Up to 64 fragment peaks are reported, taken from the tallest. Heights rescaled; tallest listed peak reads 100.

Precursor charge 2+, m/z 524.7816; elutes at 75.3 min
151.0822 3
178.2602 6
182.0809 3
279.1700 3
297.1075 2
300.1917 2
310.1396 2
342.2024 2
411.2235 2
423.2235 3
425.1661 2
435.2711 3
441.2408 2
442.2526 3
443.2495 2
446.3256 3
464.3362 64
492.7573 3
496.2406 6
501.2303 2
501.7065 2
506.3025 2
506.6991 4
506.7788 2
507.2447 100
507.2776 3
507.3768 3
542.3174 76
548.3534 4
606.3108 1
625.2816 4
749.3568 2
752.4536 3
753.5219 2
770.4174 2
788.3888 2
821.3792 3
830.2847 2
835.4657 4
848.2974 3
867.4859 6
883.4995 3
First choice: LLDTVPLDY
Confidence: confident
Alternative assignments: none
Mods: none; Chemical formula: C49H77N9O16; Intensity explained: 55%; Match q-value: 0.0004; Source protein: V-set and immunoglobulin domain-containing protein 4 (VSIG4, Q9Y279); Protein positions: 380-388; Organism: Homo sapiens; Order taken from the database: L1-D3, P6-L7
Peak identities: [(507.2447, "y4+"), (542.3174, "b5+"), (867.4859, "b8+"), (752.4536, "b7+"), (182.0809, "y1+"), (297.1075, "y2+"), (342.2024, "b3+"), (443.2495, "b4+"), (606.3108, "y5+")]

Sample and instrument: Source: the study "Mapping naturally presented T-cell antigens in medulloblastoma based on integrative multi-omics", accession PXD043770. Source species: Homo sapiens. Conditions of this sample: material: brain tumor tissue; clinical group: medulloblastoma; extract: HLA class I immunoprecipitation (W6/32). The spectra come from peptides that were not subjected to protease digestion. Precursors were fragmented using CID; instrument: Orbitrap Fusion Lumos.